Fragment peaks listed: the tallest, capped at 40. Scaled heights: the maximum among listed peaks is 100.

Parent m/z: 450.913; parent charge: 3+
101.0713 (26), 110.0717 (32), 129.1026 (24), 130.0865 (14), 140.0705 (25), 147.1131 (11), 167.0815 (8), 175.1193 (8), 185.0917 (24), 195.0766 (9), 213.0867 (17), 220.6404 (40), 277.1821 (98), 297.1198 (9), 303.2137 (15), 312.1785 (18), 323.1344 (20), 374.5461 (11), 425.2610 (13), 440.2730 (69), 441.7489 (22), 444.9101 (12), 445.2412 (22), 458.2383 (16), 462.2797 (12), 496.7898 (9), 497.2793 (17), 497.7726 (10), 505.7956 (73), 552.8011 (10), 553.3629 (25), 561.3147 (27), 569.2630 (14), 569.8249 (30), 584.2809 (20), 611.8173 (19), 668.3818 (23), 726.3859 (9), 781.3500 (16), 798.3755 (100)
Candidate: [Gln->pyro-Glu]-QTQSRVDIHRK
Est. probability: 0.99
Calculated mass: 1349.7164 Da
Backbone bonds with an ion: 9 of 10
Organism: Homo sapiens
Order not shown by the fragments: Q1-T2
Fragment assignments: 101.0713 immonium Q | 110.0717 immonium H | 129.1026 y1-H2O | 130.0865 y1-NH3 | 147.1131 y1 | 185.0917 a2 | 195.0766 b2-H2O | 213.0867 b2 | 220.6404 y3++ | 277.1821 y4++ | 303.2137 y2 | 323.1344 b3-H2O | 440.2730 y3 | 444.9101 parent-H2O+++ | 445.2412 parent-NH3+++ | 458.2383 SRVD internal | 462.2797 y7++ | 496.7898 y8-H2O++ | 497.2793 y8-NH3++ | 505.7956 y8++ | 553.3629 y4 | 561.3147 y9-NH3++ | 569.8249 y9++ | 584.2809 b5 | 668.3818 y5 | 781.3500 b7-NH3 | 798.3755 b7

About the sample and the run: Sampled organism(s): Homo sapiens. Recorded for this sample: strain: U2OS; extract: His10-SUMO-2 conjugate purification (denaturing). Digest: trypsin. Spectra were acquired by HCD fragmentation.